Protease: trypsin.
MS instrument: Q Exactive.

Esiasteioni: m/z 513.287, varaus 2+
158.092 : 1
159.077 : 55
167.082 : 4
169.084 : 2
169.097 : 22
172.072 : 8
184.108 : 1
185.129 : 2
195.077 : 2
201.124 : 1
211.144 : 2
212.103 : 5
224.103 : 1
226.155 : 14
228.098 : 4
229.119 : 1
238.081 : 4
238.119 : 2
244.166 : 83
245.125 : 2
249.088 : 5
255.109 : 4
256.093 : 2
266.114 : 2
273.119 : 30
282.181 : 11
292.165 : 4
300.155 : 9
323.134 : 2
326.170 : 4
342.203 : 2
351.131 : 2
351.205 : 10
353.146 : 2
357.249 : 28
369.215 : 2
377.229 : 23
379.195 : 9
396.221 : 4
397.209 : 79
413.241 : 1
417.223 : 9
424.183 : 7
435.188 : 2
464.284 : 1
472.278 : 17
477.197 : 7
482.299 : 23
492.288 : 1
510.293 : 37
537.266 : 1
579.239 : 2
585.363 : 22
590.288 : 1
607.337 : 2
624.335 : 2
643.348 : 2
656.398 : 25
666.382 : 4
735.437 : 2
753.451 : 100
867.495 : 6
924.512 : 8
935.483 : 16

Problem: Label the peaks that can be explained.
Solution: 244.166 -> y2 +PK | 357.249 -> y3 +L | 472.278 -> y4 +D | 585.363 -> y5 +L | 656.398 -> y6 +A | 753.451 -> y7 +P | 377.229 -> y7(2+) | 867.495 -> y8 +N | 924.512 -> y9 +G | 159.077 -> b2 +TG | 273.119 -> b3 +N | 226.155 -> y2-18 | 735.437 -> y7-18 | 255.109 -> b3-18 | 256.093 -> b3-17 | 353.146 -> b4-17 | 424.183 -> b5-17 | 537.266 -> b6-17 | 245.125 -> a3 | 169.097 -> internal-PA | 172.072 -> internal-GN | 184.108 -> internal-NP-28 | 185.129 -> internal-AL | 201.124 -> internal-LD-28 | 211.144 -> internal-LP | 212.103 -> internal-NP | 229.119 -> internal-LD | 282.181 -> internal-PAL | 300.155 -> internal-ALD | 326.170 -> internal-DLP | 342.203 -> internal-LDL | 396.221 -> internal-NPAL | 397.209 -> internal-PALD | 413.241 -> internal-ALDL | 510.293 -> internal-PALDL

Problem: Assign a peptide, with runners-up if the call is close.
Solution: TGNPALDLPK
Confidence: firm, 99%

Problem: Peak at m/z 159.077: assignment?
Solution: m/z 159.077 is identified as b2, representing the first 2 residues (TG), charge 1+.

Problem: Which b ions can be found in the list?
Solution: b2 and b3.

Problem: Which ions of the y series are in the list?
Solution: y2, y3, y4, y5, y6, y7, y8 and y9.